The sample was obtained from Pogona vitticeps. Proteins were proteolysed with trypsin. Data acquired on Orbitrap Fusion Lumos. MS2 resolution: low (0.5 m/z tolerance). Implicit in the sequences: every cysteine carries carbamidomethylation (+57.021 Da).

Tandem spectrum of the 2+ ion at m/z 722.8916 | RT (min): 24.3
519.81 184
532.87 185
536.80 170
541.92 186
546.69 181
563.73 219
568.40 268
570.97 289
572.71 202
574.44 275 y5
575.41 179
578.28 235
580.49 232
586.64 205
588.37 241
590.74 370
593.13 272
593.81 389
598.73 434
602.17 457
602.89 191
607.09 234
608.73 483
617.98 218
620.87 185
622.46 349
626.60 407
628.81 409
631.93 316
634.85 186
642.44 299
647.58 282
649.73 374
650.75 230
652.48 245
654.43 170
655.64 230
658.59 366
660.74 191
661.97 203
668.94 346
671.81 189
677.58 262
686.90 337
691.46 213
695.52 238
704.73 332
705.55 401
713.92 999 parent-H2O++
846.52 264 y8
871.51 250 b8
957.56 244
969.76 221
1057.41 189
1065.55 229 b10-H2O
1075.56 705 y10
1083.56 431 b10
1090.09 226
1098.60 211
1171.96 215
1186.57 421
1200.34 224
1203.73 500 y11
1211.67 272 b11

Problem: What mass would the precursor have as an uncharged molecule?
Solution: 1443.769 Da. Working: subtract the proton mass 1.00728 from the m/z, then multiply by 2.

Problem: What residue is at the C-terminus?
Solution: K, that is, lysine.

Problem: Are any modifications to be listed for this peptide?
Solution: None.

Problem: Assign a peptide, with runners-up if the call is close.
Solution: LKQTQQGSPDKSK, secure

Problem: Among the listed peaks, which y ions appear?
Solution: y5, y8, y10 and y11.